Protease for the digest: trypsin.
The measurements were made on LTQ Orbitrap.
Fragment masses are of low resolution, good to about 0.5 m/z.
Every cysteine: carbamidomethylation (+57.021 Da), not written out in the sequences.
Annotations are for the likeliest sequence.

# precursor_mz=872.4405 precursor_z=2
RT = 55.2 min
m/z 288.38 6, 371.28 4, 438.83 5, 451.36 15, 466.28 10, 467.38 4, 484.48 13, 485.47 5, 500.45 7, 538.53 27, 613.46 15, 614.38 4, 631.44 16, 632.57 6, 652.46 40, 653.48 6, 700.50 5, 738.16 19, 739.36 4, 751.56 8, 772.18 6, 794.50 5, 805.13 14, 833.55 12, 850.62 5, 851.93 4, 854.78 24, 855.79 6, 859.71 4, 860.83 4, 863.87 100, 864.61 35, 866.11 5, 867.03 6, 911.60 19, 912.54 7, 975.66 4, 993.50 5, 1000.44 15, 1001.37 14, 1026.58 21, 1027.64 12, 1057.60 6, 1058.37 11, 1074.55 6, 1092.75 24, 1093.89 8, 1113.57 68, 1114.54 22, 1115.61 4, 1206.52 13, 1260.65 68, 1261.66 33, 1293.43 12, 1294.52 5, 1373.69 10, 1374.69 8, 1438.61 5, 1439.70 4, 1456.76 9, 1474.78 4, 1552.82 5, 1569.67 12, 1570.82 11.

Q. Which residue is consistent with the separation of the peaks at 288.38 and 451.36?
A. A gap of 162.98 fits tyrosine (Y), residue mass 163.06.

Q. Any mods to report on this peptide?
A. The answer is no.

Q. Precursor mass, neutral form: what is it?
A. Multiplying (m/z − 1.00728) by 2 gives a neutral mass of 1742.866 Da.

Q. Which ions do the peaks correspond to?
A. y2 +LR at 288.38 | y3 +Y at 451.36 | y4 +S at 538.53 | y5 +N at 652.46 | y6 +V at 751.56 | y7 +C at 911.60 | y8 +D at 1026.58 | y9 +S at 1113.57 | y10 +F at 1260.65 | y11 +L at 1373.69 | y12 +T at 1474.78 | y12(2+) at 738.16 | y13(2+) +I at 794.50 | b4 at 371.28 | b5 +L at 484.48 | b6 +F at 631.44 | b8 +SD at 833.55 | b9 +C at 993.50 | b10 +V at 1092.75 | b11 +N at 1206.52 | b13 +SY at 1456.76 | b14 +L at 1569.67 | b5-H2O at 466.28 | b6-H2O at 613.46 | b7-H2O at 700.50 | b9-H2O at 975.66 | b10-H2O at 1074.55 | b14-NH3 at 1552.82 | parent-H2O(2+) at 863.87 | b5-H2O M+1 at 467.38 | b5 M+1 at 485.47 | b6-H2O M+1 at 614.38 | b6 M+1 at 632.57 | y5 M+1 at 653.48 | y7 M+1 at 912.54 | y8 M+1 at 1027.64 | b10 M+1 at 1093.89 | y9 M+1 at 1114.54 | y10 M+1 at 1261.66 | y11 M+1 at 1374.69 | b14 M+1 at 1570.82

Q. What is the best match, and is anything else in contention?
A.
1. VGITLFSDCVNSYLR, confident

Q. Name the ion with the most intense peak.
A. m/z 863.87 is due to parent-H2O(2+), that is, the whole peptide after loss of water.

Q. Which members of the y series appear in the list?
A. y2, y3, y4, y5, y6, y7, y8, y9, y10, y11, y12 and y13.

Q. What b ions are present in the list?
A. b4, b5, b6, b8, b9, b10, b11, b13 and b14.